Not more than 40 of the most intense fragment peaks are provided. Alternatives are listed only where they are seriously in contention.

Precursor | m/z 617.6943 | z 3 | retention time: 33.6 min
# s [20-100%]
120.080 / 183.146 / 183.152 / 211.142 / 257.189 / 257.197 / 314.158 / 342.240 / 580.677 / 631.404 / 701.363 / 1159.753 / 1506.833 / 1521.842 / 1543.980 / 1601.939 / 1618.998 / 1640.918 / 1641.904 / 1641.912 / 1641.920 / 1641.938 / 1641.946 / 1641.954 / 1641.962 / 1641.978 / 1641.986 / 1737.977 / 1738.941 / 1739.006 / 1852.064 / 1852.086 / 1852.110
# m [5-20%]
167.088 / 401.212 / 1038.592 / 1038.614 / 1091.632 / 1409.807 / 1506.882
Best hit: IPPSFASIFLTKSTKLT
Posterior probability: 60%
Not ruled out: other 40%
Fragment matches: y9 at 1038.614; y15 at 1640.918; y16 at 1737.977; b2 at 211.142; a2 at 183.152; imm F at 120.080; y15 13C at 1641.912; y15 13C at 1641.920

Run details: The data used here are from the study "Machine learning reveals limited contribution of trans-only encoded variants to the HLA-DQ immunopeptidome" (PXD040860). The biological source of the sample is Homo sapiens. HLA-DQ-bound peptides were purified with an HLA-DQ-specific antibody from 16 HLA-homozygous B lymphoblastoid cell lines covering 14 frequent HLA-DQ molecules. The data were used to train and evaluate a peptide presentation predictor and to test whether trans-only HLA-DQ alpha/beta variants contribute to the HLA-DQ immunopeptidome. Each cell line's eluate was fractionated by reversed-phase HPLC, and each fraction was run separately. Recorded for this sample: run type: fraction series; strain: IHW09093; material: HLA-homozygous B lymphoblastoid cells; medium: RPMI with 15% fetal bovine serum and sodium pyruvate; extract: HLA-DQ-bound peptides (SPVL3 antibody affinity eluate); fraction: RP-HPLC fraction 26. Proteolytic digestion was not part of the sample preparation. Spectra from TripleTOF 5600.